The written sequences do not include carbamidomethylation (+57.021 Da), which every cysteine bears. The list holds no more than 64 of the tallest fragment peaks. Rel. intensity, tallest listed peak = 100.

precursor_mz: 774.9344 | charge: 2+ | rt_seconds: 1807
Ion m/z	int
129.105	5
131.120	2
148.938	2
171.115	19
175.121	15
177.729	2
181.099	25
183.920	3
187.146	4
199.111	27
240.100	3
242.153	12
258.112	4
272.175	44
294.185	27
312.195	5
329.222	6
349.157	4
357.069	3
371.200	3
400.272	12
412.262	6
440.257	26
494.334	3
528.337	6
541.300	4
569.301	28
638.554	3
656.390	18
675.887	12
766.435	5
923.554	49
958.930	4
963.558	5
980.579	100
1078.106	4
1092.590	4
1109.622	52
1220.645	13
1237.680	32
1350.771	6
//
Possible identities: {"PTLQEGPGLQQKPR": 0.99}
Modified residues: none | Chemical formula: C67H113N21O21 | Precursor error: +7.9 ppm | Matched intensity: 91% | Backbone bonds with an ion: 10 of 13 | From protein: TBC1 domain family member 22A (TBC1D22A, Q8WUA7) | Species: Homo sapiens | Precursor neutral mass: 1547.854 Da
Peak assignments: y1 +R (175.121) | y2 +P (272.175) | y3 +K (400.272) | y4 +Q (528.337) | y5 +Q (656.390) | y8 +PGL (923.554) | y9 +G (980.579) | y10 +E (1109.622) | y11 +Q (1237.680) | y12 +L (1350.771) | y12++ (675.887) | b2 +PT (199.111) | b3 +L (312.195) | b4 +Q (440.257) | b5 +E (569.301) | y9-NH3 (963.558) | y10-NH3 (1092.590) | y11-NH3 (1220.645) | b2-H2O (181.099) | b3-H2O (294.185) | a2 (171.115) | a4 (412.262) | int QE-H2O (240.100) | int LQ (242.153) | int QE (258.112) | int LQE (371.200)

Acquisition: Species sampled: Homo sapiens. Proteolytic enzyme: trypsin. Precursors were fragmented using HCD.